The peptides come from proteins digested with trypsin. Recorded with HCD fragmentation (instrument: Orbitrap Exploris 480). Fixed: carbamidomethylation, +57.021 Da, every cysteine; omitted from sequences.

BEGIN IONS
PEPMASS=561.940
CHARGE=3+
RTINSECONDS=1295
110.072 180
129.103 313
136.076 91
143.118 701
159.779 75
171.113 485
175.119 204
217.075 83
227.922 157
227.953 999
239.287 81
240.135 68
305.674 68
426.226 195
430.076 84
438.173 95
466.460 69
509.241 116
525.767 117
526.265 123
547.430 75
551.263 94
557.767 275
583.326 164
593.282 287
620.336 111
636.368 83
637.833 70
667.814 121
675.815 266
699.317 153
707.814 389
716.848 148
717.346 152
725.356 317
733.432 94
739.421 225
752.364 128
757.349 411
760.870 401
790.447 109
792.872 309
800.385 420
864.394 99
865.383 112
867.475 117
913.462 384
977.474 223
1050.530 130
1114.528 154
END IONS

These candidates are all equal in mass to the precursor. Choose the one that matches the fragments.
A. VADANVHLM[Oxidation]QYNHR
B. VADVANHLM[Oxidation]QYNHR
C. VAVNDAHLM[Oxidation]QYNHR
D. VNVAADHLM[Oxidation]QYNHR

C, peptide VAVNDAHLM[Oxidation]QYNHR.

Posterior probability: 99%
Fragment ions: y_1 at 175.119, y_3 at 426.226, y_5 at 717.346, y_6 at 864.394, y_7 at 977.474, y_8 at 1114.528, y_8++ at 557.767, y_9++ at 593.282, y_11++ at 707.814, y_12++ at 757.349, y_13++ at 792.872, b_2 at 171.113, y_6-CH4SO at 800.385, y_7-CH4SO at 913.462, y_8-CH4SO at 1050.530, y_8-CH4SO++ at 525.767, y_11-NH3++ at 699.317, y_12-CH4SO++ at 725.356, y_13-CH4SO++ at 760.870, a_2 at 143.118, int(NDAH) at 438.173, immonium H at 110.072, immonium Y at 136.076, y_8-CH4SO++ 13C at 526.265